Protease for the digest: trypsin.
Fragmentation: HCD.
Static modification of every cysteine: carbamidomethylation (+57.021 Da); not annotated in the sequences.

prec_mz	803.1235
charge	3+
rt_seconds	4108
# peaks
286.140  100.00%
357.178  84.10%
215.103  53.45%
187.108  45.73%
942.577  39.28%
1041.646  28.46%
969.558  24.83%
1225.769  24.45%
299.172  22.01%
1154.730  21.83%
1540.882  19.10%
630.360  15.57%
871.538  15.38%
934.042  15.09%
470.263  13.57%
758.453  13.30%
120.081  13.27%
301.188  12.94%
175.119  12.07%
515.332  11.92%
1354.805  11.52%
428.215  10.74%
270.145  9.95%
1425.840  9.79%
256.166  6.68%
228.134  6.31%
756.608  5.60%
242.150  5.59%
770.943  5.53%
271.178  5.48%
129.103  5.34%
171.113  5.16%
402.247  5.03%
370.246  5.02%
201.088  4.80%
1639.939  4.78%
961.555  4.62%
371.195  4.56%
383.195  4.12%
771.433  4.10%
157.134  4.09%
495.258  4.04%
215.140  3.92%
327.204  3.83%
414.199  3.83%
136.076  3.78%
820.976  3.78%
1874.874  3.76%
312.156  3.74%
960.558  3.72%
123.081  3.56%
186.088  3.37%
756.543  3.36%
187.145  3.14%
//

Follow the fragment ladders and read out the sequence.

At charge 3+, a precursor m/z of 803.1235 gives a neutral mass of 2406.349 Da.

y ions: C-terminus first, starting mass water plus a proton (19.018):
y1 175.119: +156.101 = R
y3 402.247: +227.128 = a mass that would fit A + R, or L/I + N, or Q + V
y4 515.332: +113.085 = L/I
y5 630.360: +115.028 = D
y6 758.453: +128.093 = K
y7 871.538: +113.085 = L/I
y8 942.577: +71.039 = A
y9 1041.646: +99.069 = V
y10 1154.730: +113.084 = L/I
y11 1225.769: +71.039 = A
y12 1354.805: +129.036 = E
y13 1425.840: +71.035 = A
y14 1540.882: +115.042 = D
y15 1639.939: +99.057 = V
MH+ exceeds the last y ion by 767.42, corresponding to a stretch that the mass alone does not identify

Starting from a proton (1.007), the b series reads from the N-terminus:
b2 215.103: +214.096 = a mass that would fit D + V
b3 286.140: +71.037 = A
b4 357.178: +71.038 = A
b5 470.263: +113.085 = L/I

Joining the ladders at b 470.263 and y 1639.939: 298.16 = a stretch that the mass alone does not identify

What the steps support is <gap 214.096>AAL<gap 298.16>VDAEALVALKDL<gap 227.128>R; they leave the rest open. L = Leu or Ile.

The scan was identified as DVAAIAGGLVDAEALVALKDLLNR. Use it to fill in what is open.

The gap of 214.096 is DV, calculated 214.095.
The gap of 298.16 is AGGL, calculated 298.164.
The gap of 227.128 is LN, calculated 227.127.
Its calculated mass is 2406.348 Da, and the precursor gives 2406.349.

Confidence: very strong, 99%
Annotation: y1 at 175.12 | y3 at 402.25 | y4 at 515.33 | y5 at 630.36 | y6 at 758.45 | y7 at 871.54 | y8 at 942.58 | y9 at 1041.65 | y10 at 1154.73 | y11 at 1225.77 | y12 at 1354.81 | y13 at 1425.84 | y14 at 1540.88 | y14^2 at 770.94 | y15 at 1639.94 | y18^2 at 934.04 | y19^2 at 969.56 | b2 at 215.10 | b3 at 286.14 | b4 at 357.18 | b5 at 470.26 | y19-H2O^2 at 960.56 | a2 at 187.11 | internal VA at 171.11 | internal AGG at 186.09 | internal AE at 201.09 | internal LN at 228.13 | internal VAA at 242.15 | internal AAI at 256.17 | internal IAGG at 299.17 | internal AAIA at 327.20